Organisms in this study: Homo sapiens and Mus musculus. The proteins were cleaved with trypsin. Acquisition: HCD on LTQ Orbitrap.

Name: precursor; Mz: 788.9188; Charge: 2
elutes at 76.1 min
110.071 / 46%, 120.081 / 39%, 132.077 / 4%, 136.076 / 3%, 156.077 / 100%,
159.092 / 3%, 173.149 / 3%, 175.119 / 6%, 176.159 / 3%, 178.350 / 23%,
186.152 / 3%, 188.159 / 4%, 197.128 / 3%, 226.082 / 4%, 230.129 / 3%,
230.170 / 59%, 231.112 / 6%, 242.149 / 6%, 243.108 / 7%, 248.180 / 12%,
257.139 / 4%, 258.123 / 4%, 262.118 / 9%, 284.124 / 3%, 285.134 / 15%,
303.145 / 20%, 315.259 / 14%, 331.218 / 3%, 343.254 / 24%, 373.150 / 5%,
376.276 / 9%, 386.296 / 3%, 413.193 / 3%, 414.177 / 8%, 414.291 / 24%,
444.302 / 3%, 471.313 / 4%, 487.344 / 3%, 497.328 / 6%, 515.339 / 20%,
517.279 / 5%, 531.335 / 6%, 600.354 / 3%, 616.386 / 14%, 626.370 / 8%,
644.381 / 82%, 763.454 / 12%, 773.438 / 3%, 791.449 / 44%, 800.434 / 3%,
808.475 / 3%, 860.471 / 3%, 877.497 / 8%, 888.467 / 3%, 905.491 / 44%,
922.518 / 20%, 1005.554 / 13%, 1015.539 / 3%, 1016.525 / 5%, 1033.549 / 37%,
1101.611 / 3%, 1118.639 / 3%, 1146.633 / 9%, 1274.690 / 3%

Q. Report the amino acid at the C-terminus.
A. H = histidine.

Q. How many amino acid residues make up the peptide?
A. The peptide is 11 residues long.

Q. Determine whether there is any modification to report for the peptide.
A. Yep: a TMT 6/10/11-plex tag on the N-terminus.

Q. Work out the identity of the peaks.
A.
* 156.077 = y_1 +H
* 303.145 = y_2 +F
* 343.254 = b_1 +(tmt)-I
* 414.291 = b_2 +A
* 515.339 = b_3 +T
* 644.381 = b_4 +E
* 791.449 = b_5 +F
* 905.491 = b_6 +N
* 1033.549 = b_7 +Q
* 1146.633 = b_8 +L
* 1274.690 = b_9 +Q
* 285.134 = y_2-H2O
* 413.193 = y_3-H2O
* 414.177 = y_3-NH3
* 497.328 = b_3-H2O
* 626.370 = b_4-H2O
* 773.438 = b_5-H2O
* 888.467 = b_6-NH3
* 1015.539 = b_7-H2O
* 1016.525 = b_7-NH3
* 315.259 = a_1
* 386.296 = a_2
* 487.344 = a_3
* 616.386 = a_4
* 763.454 = a_5
* 877.497 = a_6
* 1005.554 = a_7
* 1118.639 = a_8
* 242.149 = internal QL
* 243.108 = internal NQ
* 262.118 = internal FN
* 517.279 = internal QLQF
* 110.071 = imm(H)
* 120.081 = imm(F)
* 230.170 = tag ion

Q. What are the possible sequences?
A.
- (tmt)-IATEFNQLQFH (0.99)

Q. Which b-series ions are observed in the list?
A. b1, b2, b3, b4, b5, b6, b7, b8 and b9.

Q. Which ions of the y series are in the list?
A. y1 and y2.

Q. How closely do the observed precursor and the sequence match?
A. The calculated value is m/z 788.9197, and the resulting error is -1.1 ppm.